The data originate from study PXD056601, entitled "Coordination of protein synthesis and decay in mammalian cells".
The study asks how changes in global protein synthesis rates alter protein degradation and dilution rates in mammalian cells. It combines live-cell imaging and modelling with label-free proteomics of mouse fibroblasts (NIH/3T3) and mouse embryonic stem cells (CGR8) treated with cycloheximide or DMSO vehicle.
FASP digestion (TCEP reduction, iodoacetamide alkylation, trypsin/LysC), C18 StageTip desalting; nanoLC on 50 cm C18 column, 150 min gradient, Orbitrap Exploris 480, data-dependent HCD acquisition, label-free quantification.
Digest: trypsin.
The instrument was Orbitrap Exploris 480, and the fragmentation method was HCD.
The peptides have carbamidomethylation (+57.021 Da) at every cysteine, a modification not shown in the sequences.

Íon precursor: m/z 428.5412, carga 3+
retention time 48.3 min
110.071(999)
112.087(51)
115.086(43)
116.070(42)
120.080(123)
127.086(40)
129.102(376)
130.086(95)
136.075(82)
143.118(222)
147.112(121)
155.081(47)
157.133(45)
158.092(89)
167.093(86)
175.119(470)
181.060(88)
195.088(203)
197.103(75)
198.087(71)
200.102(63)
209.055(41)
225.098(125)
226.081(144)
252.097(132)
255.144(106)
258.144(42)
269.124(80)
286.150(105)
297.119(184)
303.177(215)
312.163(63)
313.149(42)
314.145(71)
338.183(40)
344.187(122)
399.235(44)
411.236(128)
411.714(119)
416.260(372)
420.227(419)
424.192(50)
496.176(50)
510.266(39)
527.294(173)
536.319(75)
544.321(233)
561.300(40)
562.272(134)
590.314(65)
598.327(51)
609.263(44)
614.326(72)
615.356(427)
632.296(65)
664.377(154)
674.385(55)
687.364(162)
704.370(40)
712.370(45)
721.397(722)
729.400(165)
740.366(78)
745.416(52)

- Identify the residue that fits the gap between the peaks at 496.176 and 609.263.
  They sit 113.087 apart, and that matches leucine or isoleucine (L/I) (residue mass 113.084).

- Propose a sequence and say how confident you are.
  GHDGELISHYR
Reliability: 99%
Also possible: none

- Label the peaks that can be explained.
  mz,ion
110.071,immonium H
175.119,y1
195.088,b2
562.272,y4
158.092,y1-NH3
167.093,a2
136.075,immonium Y
112.087,immonium R-NH3
496.176,b5
609.263,b6
338.183,y2